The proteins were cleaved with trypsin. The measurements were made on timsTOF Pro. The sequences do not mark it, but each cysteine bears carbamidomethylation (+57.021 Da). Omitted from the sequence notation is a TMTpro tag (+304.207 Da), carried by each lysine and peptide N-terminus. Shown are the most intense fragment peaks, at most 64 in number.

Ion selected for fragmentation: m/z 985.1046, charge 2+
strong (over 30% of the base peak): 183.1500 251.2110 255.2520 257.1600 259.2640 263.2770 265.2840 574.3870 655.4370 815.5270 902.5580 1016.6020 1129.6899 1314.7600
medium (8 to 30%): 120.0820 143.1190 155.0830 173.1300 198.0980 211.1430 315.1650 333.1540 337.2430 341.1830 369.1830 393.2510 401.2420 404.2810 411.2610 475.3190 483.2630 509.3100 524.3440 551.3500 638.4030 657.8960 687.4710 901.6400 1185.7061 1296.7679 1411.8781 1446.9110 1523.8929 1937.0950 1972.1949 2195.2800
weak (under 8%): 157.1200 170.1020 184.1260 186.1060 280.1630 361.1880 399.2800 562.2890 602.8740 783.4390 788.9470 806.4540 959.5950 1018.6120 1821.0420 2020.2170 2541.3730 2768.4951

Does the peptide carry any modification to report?
No, none to report.

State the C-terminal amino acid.
L/I, that is, leucine or isoleucine.

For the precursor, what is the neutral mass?
That works out to 1968.195 Da: (m/z − 1.00728) × 2.

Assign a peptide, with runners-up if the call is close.
- VAVLGASGGIGQPLSLLL	99%

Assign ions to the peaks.
* 1129.6899 = b10+
* 1016.6020 = b9+
* 1314.7600 = b12+
* 655.4370 = y6+
* 574.3870 = b3+
* 815.5270 = b6+
* 902.5580 = b7+
* 687.4710 = b4+
* 1296.7679 = b12-H2O+
* 411.2610 = int PLSL
* 524.3440 = int PLSLL
* 404.2810 = b1+
* 315.1650 = int SGGI
* 475.3190 = b2+

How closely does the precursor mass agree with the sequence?
The deviation from the calculated m/z of 985.1045 is +0.1 ppm.

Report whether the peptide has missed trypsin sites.
Zero missed sites.